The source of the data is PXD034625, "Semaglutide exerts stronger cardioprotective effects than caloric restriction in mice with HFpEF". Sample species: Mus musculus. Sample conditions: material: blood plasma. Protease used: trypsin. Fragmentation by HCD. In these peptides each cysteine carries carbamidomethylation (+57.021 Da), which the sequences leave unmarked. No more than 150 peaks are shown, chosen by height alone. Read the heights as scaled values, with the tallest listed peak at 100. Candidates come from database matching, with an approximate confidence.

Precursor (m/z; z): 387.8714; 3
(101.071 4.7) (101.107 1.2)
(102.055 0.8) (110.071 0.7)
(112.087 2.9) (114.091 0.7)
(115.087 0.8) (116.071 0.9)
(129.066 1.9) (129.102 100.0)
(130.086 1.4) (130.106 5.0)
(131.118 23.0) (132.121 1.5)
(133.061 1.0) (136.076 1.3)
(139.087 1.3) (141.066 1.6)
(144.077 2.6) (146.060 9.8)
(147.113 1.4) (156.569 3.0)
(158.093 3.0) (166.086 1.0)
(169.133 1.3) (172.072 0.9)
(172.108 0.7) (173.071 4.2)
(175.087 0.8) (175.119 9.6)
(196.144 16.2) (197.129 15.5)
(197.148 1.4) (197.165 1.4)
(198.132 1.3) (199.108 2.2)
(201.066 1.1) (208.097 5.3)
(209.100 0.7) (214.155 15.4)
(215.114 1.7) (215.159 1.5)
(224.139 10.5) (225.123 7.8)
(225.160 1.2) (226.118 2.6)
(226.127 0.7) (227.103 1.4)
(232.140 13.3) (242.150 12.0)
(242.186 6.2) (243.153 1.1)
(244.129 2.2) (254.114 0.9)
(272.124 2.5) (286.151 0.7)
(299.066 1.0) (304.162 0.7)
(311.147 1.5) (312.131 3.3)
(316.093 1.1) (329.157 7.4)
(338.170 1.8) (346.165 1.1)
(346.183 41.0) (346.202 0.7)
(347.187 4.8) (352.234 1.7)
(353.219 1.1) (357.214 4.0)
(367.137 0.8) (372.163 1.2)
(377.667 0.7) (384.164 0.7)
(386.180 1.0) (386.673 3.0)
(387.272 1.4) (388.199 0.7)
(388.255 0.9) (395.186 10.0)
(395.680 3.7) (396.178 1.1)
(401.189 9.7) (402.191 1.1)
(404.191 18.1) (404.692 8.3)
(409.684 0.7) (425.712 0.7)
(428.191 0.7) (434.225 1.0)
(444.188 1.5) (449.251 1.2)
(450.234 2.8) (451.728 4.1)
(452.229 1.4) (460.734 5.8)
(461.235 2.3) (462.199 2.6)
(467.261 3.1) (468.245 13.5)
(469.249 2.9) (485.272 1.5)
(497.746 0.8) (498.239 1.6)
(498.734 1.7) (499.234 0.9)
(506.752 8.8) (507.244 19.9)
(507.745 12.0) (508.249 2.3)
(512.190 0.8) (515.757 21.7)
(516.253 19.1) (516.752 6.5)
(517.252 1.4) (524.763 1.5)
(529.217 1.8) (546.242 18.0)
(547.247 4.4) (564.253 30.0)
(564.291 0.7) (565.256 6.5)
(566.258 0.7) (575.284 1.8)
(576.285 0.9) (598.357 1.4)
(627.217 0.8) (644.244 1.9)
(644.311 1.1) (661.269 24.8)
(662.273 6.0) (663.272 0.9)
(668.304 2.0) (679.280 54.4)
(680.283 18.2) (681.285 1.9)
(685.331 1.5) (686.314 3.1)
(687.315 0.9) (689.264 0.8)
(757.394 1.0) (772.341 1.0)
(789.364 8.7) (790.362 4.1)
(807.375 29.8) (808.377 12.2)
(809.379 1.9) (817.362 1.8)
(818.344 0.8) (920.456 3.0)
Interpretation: IQLKDW(+31.99)NGR
Probability: 0.90
Monoisotopic mass: 1160.5938 Da
Precursor error: -1.2 ppm
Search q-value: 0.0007
Protein match: Fibrinogen gamma chain (Fgg, Q8VCM7)
Residues: 273-281
Protein's organism: Mus musculus
Precursor neutral mass: 1160.592 Da
Residues whose order the peaks leave open: none
Matched peaks:
175.12: y(1)
232.14: y(2)
346.18: y(3)
564.25: y(4)
679.28: y(5)
807.38: y(6)
404.19: y(6)^2
920.46: y(7)
460.73: y(7)^2
524.76: y(8)^2
242.15: b(2)
598.36: b(5)
158.09: y(1)-NH3
215.11: y(2)-NH3
329.16: y(3)-NH3
546.24: y(4)-H2O
661.27: y(5)-H2O
789.36: y(6)-H2O
395.19: y(6)-H2O^2
395.68: y(6)-NH3^2
451.73: y(7)-H2O^2
515.76: y(8)-H2O^2
224.14: b(2)-H2O
225.12: b(2)-NH3
214.16: a(2)
144.08: int. NG-CO
172.07: int. NG
242.19: int. LK
244.13: int. KD
357.21: int. LKD
462.20: int. KDW(+31.99)
485.27: int. QLKD
575.28: int. LKDW(+31.99)
101.07: imm. Q
101.11: imm. K
112.09: imm. R-NH3
215.16: a(2) iso1
226.13: b(2)-NH3 iso1
243.15: b(2) iso1
347.19: y(3) iso1
396.18: y(6)-NH3^2 iso1
404.69: y(6)^2 iso1
452.23: y(7)-H2O^2 iso1
461.24: y(7)^2 iso1
547.25: y(4)-H2O iso1
565.26: y(4) iso1
566.26: y(4) iso2
576.29: int. LKDW(+31.99) iso1
662.27: y(5)-H2O iso1
663.27: y(5)-H2O iso2
680.28: y(5) iso1
681.29: y(5) iso2
790.36: y(6)-H2O iso1
808.38: y(6) iso1
809.38: y(6) iso2